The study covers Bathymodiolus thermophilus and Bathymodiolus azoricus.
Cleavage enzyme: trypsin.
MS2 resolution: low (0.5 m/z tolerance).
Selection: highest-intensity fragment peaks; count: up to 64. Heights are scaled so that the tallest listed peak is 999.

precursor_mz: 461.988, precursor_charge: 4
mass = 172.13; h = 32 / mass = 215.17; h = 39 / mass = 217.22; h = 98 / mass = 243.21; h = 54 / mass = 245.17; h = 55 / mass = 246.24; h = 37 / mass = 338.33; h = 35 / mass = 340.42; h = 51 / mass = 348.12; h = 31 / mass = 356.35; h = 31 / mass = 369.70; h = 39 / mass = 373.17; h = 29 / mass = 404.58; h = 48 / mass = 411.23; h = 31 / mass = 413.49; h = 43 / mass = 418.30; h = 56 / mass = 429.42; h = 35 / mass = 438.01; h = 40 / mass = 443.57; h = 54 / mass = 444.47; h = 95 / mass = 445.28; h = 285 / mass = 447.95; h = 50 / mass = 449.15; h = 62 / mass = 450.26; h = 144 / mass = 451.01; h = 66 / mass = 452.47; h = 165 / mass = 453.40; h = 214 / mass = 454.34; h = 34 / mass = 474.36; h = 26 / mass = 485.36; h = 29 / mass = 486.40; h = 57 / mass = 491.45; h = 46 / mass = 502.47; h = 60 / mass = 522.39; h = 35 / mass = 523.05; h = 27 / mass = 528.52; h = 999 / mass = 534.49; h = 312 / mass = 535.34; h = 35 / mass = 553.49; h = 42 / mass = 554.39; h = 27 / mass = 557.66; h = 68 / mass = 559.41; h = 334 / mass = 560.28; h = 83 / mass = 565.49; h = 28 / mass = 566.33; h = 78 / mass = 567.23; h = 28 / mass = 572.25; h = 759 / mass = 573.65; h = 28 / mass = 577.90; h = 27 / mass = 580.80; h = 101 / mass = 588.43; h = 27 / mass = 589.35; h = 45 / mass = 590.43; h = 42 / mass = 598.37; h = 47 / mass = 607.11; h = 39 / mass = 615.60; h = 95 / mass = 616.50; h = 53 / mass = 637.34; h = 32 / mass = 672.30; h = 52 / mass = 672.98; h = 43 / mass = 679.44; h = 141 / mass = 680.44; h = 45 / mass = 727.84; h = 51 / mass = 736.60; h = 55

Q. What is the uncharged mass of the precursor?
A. By the relation M = (m/z − 1.00728) × 4, M is 1843.923 Da.

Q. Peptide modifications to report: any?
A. None.

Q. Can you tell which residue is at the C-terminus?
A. Lysine, written K.

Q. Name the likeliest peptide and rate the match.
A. {"MIEQLLNEHHLNPEK": "very likely"}

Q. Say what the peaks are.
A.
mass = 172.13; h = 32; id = n/a / mass = 215.17; h = 39; id = n/a / mass = 217.22; h = 98; id = a2 / mass = 243.21; h = 54; id = n/a / mass = 245.17; h = 55; id = n/a / mass = 246.24; h = 37; id = n/a / mass = 338.33; h = 35; id = n/a / mass = 340.42; h = 51; id = n/a / mass = 348.12; h = 31; id = n/a / mass = 356.35; h = 31; id = n/a / mass = 369.70; h = 39; id = n/a / mass = 373.17; h = 29; id = n/a / mass = 404.58; h = 48; id = n/a / mass = 411.23; h = 31; id = n/a / mass = 413.49; h = 43; id = n/a / mass = 418.30; h = 56; id = n/a / mass = 429.42; h = 35; id = n/a / mass = 438.01; h = 40; id = n/a / mass = 443.57; h = 54; id = n/a / mass = 444.47; h = 95; id = n/a / mass = 445.28; h = 285; id = n/a / mass = 447.95; h = 50; id = n/a / mass = 449.15; h = 62; id = n/a / mass = 450.26; h = 144; id = n/a / mass = 451.01; h = 66; id = n/a / mass = 452.47; h = 165; id = n/a / mass = 453.40; h = 214; id = n/a / mass = 454.34; h = 34; id = n/a / mass = 474.36; h = 26; id = n/a / mass = 485.36; h = 29; id = n/a / mass = 486.40; h = 57; id = n/a / mass = 491.45; h = 46; id = n/a / mass = 502.47; h = 60; id = n/a / mass = 522.39; h = 35; id = n/a / mass = 523.05; h = 27; id = n/a / mass = 528.52; h = 999; id = n/a / mass = 534.49; h = 312; id = y13+++ / mass = 535.34; h = 35; id = n/a / mass = 553.49; h = 42; id = n/a / mass = 554.39; h = 27; id = n/a / mass = 557.66; h = 68; id = n/a / mass = 559.41; h = 334; id = y9++ / mass = 560.28; h = 83; id = n/a / mass = 565.49; h = 28; id = n/a / mass = 566.33; h = 78; id = n/a / mass = 567.23; h = 28; id = n/a / mass = 572.25; h = 759; id = y14+++ / mass = 573.65; h = 28; id = n/a / mass = 577.90; h = 27; id = n/a / mass = 580.80; h = 101; id = n/a / mass = 588.43; h = 27; id = n/a / mass = 589.35; h = 45; id = n/a / mass = 590.43; h = 42; id = n/a / mass = 598.37; h = 47; id = n/a / mass = 607.11; h = 39; id = n/a / mass = 615.60; h = 95; id = b5 / mass = 616.50; h = 53; id = n/a / mass = 637.34; h = 32; id = n/a / mass = 672.30; h = 52; id = n/a / mass = 672.98; h = 43; id = n/a / mass = 679.44; h = 141; id = n/a / mass = 680.44; h = 45; id = n/a / mass = 727.84; h = 51; id = n/a / mass = 736.60; h = 55; id = n/a

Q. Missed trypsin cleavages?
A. No site was missed.

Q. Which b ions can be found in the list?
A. b5.